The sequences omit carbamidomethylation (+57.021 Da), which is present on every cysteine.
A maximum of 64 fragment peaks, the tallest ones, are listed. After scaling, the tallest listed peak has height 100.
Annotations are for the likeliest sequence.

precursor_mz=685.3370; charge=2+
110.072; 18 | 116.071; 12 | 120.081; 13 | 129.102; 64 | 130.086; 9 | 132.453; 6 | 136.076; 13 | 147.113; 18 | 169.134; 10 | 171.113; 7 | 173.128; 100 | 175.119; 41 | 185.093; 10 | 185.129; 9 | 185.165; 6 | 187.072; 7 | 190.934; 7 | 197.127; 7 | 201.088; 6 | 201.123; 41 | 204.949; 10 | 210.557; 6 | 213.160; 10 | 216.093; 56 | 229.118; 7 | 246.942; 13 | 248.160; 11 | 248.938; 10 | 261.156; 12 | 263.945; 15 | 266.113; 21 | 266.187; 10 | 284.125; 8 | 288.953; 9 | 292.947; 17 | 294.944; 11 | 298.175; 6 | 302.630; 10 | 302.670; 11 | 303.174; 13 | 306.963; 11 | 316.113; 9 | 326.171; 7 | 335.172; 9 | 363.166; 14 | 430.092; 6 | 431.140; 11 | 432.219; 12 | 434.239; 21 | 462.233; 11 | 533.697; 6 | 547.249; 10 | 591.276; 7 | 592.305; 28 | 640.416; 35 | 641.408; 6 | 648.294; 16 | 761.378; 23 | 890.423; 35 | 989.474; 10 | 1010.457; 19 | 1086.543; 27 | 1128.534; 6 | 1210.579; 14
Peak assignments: 175.119 [y1]; 187.072 [b2]; 266.113 [b3-18]; 284.125 [b3]; 303.174 [y2]; 326.171 [int. PVE]; 363.166 [b4-18]; 432.219 [y3]; 462.233 [b5-18]; 547.249 [y4]; 591.276 [b6-18]; 592.305 [y10(2+)]; 648.294 [y5]; 761.378 [y6]; 890.423 [y7]; 1086.543 [y9]
Possible peptides:
  EGPPVELTDEQR: 99%
PTMs: none
Calculated mass: 1368.6521 Da
Precursor error: +5.3 ppm
Explained intensity: 27%
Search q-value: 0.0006
Stretches of unproven order: E1-G2, P4-V5

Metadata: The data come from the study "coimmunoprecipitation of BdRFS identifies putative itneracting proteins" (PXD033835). Organism of origin: Brachypodium distachyon. Recorded for this sample: material: leaf; health: healthy; extract: co-immunoprecipitation eluate, in-gel trypsin digest. Enzyme used for proteolysis: trypsin. Peptides were fragmented with HCD and the spectra were recorded on Q Exactive HF.